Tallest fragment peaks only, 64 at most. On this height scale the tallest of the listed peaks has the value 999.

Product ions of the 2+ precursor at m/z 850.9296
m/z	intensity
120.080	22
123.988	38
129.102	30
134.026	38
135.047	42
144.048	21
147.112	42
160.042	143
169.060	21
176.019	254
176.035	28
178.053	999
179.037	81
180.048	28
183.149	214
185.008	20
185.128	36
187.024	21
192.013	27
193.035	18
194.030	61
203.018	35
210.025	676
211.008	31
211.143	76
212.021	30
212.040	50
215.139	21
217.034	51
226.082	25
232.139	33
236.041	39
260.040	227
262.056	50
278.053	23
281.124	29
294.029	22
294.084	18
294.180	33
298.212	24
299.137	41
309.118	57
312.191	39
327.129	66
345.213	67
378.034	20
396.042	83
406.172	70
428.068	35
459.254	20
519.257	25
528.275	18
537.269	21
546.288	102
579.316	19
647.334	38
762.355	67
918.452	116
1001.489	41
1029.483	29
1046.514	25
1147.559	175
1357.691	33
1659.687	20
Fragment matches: 147.112 -> y1, 345.213 -> y3, 459.254 -> y4, 546.288 -> y5, 647.334 -> y6, 762.355 -> y7, 918.452 -> y9, 1046.514 -> y10, 1147.559 -> y11, 1357.691 -> y13, 129.102 -> y1-H2O, 528.275 -> y5-H2O, 1029.483 -> y10-NH3, 169.060 -> b2-NH3, 226.082 -> b3-NH3, 327.129 -> b4-NH3, 537.269 -> b6-NH3
Rank 1: ANGTPITQGVDTSNPTK, almost certain
Modified residues: none | Theoretical neutral mass: 1699.8377 Da | Precursor mass error: +4.1 ppm | Backbone bonds with an ion: 10 of 16 | Observed mass: 1699.845 Da

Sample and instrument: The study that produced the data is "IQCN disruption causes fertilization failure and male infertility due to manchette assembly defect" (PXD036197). Biological source: Mus musculus. The study examines how loss of the IQ-motif protein IQCN causes sperm head defects and fertilization failure. Calmodulin was immunoprecipitated from testes of wild-type and Iqcn knockout mice (two per group) and co-precipitated proteins were quantified label-free by LC-MS to find calmodulin-binding proteins altered by IQCN loss. Enzyme: trypsin. MS/MS acquired on Q Exactive HF. These are deconvoluted peaks, so an ion of higher charge, the precursor included, can appear at its 1+ m/z.